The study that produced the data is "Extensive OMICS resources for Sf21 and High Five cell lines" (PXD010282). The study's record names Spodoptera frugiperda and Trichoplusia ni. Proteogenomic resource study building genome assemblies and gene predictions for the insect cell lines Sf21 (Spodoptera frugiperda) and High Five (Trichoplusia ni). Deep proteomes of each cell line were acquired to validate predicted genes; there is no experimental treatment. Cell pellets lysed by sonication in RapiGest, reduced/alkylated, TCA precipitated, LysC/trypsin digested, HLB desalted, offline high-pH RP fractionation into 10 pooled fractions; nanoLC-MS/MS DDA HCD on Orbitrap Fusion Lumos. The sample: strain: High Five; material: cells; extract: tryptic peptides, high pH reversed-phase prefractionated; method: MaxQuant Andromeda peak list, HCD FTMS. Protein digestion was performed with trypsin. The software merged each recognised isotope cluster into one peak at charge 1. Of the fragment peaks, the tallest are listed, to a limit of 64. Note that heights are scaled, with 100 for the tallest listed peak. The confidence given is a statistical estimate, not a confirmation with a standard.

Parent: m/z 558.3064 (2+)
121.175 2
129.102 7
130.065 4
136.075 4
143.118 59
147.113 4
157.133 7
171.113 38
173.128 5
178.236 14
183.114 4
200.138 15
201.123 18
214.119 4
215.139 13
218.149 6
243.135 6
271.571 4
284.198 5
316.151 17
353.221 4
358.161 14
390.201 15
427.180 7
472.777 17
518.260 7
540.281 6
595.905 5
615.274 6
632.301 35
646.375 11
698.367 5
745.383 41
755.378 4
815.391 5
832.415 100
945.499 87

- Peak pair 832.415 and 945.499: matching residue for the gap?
  It works out to 113.084, which fits leucine or isoleucine (L/I) (residue mass 113.084).

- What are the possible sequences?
  AVLSLNQGDAK - 99%

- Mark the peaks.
  y8 = 832.415 | y9 = 945.499 | a2 = 143.118 | y7 = 745.383 | b2 = 171.113 | y6 = 632.301 | y2-NH3 = 201.123 | y3-NH3 = 316.151 | y4 = 390.201 | y2-H2O = 200.138 | y5 = 518.260 | y1-H2O = 129.102 | y6-NH3 = 615.274 | y2 = 218.149 | y8-NH3 = 815.391 | b3 = 284.198 | y1 = 147.113 | b4-H2O = 353.221

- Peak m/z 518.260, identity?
  That peak, m/z 518.260, is y5: the last 5 residues (QGDAK), charge 1+.